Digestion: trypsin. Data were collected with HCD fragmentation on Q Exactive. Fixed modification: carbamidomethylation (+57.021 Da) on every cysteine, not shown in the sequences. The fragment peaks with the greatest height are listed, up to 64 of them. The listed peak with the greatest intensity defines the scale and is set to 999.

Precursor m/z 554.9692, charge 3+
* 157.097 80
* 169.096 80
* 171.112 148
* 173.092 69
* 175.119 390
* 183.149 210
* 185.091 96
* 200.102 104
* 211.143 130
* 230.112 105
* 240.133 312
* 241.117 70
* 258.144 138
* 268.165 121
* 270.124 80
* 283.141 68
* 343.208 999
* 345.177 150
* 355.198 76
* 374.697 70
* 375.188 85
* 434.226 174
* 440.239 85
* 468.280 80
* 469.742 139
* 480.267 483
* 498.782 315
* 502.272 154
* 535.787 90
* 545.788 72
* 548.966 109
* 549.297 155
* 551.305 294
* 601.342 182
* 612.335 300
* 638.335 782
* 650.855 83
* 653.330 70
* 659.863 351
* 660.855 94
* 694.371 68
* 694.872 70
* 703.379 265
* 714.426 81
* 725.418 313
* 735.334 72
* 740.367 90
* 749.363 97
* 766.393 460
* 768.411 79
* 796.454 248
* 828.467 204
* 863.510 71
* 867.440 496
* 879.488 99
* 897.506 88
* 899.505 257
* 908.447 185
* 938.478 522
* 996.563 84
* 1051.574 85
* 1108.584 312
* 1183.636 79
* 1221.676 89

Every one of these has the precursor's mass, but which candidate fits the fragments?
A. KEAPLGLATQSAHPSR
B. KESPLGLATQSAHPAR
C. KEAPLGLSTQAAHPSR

Result: B, KESPLGLATQSAHPAR. The counts of b and y ions that match are 3 for A, 22 for B and 9 for C.

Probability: 0.99
Identified fragments:
175.119: y1
343.208: y3
480.267: y4
551.305: y5
638.335: y6
766.393: y7
867.440: y8
434.226: y8++
938.478: y9
469.742: y9++
1108.584: y11
1221.676: y12
659.863: y13++
703.379: y14++
258.144: b2
345.177: b3
173.092: b3++
612.335: b6
725.418: b7
796.454: b8
897.506: b9
1183.636: b12
749.363: y7-NH3
374.697: y7-H2O++
375.188: y7-NH3++
545.788: y11-H2O++
650.855: y13-H2O++
694.371: y14-H2O++
694.872: y14-NH3++
240.133: b2-H2O
241.117: b2-NH3
879.488: b9-H2O
548.966: precursor-H2O+++
549.297: precursor-NH3+++
157.097: SP-CO internal
169.096: PA internal
171.112: LG internal
183.149: PL-CO internal
185.091: SP internal
211.143: PL internal
230.112: TQ internal
268.165: PLG internal
355.198: SPLG internal